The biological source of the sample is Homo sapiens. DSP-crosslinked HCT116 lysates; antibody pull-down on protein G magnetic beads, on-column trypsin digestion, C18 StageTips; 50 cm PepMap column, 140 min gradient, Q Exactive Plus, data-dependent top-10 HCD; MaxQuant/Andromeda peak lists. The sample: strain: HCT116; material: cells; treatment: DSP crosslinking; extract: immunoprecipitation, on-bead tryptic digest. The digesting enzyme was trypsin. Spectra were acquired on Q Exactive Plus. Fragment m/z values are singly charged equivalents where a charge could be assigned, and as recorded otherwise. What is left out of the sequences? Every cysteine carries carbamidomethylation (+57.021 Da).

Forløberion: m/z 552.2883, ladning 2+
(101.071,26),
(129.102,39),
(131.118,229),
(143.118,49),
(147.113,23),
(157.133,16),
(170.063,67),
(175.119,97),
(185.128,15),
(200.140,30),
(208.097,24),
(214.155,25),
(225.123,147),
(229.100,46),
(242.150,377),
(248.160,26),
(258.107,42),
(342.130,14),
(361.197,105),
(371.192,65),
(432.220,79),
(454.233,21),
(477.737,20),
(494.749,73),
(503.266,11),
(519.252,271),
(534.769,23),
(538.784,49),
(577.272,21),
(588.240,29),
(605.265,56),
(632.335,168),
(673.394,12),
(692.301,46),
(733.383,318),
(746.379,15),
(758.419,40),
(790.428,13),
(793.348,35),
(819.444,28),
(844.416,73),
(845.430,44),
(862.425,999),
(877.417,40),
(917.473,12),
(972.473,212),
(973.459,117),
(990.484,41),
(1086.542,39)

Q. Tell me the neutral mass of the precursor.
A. Taking the proton mass 1.00728 off the m/z and then multiplying by 2 gives 1102.562 Da.

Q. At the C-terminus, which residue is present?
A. R (arginine).

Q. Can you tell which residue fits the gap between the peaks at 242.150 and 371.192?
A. A gap of 129.042 fits glutamate (E), residue mass 129.043.

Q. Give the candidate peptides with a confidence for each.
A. LQETLSAADR - confident, 99%

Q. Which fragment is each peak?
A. 101.071 (Imm-Q); 175.119 (y1); 214.155 (a2); 225.123 (b2-NH3); 242.150 (b2); 258.107 (int(QE)); 371.192 (b3); 432.220 (y4); 454.233 (b4-H2O); 519.252 (y5); 632.335 (y6); 733.383 (y7); 844.416 (y8-H2O); 862.425 (y8); 972.473 (y9-H2O); 973.459 (y9-NH3); 990.484 (y9)